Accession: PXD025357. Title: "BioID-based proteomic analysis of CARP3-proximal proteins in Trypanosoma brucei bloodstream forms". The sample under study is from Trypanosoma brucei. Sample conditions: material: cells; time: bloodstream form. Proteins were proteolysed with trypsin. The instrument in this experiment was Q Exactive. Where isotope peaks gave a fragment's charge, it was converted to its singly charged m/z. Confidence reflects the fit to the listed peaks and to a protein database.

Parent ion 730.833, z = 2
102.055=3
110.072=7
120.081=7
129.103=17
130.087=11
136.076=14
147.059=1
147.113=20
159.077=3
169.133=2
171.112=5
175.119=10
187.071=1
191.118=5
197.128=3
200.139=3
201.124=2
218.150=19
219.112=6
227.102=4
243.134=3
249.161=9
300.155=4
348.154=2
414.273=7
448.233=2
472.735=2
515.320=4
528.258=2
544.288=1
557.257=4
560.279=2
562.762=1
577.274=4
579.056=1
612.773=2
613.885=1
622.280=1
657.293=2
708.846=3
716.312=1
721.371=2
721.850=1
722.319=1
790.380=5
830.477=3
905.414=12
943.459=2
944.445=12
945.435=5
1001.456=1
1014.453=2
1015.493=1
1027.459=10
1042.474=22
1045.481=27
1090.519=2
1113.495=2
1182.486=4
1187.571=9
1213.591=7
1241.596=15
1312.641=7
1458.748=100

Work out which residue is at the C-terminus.
That is arginine (R).

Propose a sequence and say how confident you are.
FAEAHDNVELC(+57.02)R (very high)

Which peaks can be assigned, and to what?
102.055: Imm-E, 110.072: Imm-H, 120.081: Imm-F, 175.119: y1, 191.118: a2, 219.112: b2, 348.154: b3, 448.233: y3, 557.257: y9(2+), 577.274: y4, 612.773: y10-18(2+), 657.293: y11(2+), 722.319: parent-17(2+), 790.380: y6, 905.414: y7, 1042.474: y8, 1113.495: y9

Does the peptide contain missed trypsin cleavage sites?
No missed cleavages.

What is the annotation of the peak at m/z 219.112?
Peak m/z 219.112 -> b2: the first 2 residues (FA), charge 1+.